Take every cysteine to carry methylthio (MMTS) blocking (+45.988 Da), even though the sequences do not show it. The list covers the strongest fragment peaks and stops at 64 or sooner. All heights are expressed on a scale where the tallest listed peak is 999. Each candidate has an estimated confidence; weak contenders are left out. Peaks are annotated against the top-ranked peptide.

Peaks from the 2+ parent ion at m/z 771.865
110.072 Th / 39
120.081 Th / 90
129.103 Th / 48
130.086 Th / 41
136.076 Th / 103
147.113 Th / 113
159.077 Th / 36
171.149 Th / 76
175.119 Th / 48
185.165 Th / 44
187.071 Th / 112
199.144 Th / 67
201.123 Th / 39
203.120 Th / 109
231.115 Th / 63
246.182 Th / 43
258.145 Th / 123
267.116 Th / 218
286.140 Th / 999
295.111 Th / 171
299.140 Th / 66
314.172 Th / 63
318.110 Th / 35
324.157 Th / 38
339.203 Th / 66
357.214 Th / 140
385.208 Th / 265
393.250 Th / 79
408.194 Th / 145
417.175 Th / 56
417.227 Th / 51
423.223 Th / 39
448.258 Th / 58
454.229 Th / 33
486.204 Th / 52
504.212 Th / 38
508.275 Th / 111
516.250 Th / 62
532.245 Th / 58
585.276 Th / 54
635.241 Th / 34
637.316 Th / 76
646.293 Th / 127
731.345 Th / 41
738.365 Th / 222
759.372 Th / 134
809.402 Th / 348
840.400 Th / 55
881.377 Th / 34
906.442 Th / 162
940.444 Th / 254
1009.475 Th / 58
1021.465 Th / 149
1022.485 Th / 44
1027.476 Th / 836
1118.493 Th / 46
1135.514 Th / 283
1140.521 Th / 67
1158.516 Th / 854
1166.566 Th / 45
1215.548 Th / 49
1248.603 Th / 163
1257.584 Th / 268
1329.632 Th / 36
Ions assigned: 286.140 [b3]; 1158.516 [y10]; 1027.476 [y9]; 809.402 [y7]; 1257.584 [y11]; 385.208 [b4]; 940.444 [y8]; 738.365 [y6]; 357.214 [a4]; 258.145 [a3]; 147.113 [y1]; 187.071 [b2]; 508.275 [y4]; 203.120 [internal VM-CO]; 120.081 [imm. F]; 393.250 [y3]; 171.149 [internal VV-CO]; 637.316 [y5]; 199.144 [internal VV]; 314.172 [internal DVV]; 231.115 [internal VM]; 516.250 [b5]; 129.103 [y1-H2O]; 246.182 [y2]; 130.086 [y1-NH3]; 159.077 [a2]
ID: ADVVMSMATEDFVK
ID confidence: near certain
Calculated monoisotopic mass: 1541.7106 Da | Cleavages seen: 12 of 13 | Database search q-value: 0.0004
Further peaks fit a co-eluting peptide: M[Oxidation]FLNDFLNDQNR/2 at m/z 771.86, with 175.119 [y1]; 295.111 [b2]; 408.194 [b3]; 532.245 [y4]; 646.293 [y5]; 759.372 [y6]; 906.442 [y7]; 1021.465 [y8]; 1135.514 [y9]; 1248.603 [y10]

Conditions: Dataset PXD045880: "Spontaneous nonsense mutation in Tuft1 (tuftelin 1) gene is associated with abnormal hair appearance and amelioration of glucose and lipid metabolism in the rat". Species: Rattus norvegicus. Recorded for this sample: strain: BXH6 recombinant inbred; material: liver; genotype: wild type. Enzymatic digestion was performed using trypsin. Run on Orbitrap Exploris 480, fragmented with HCD.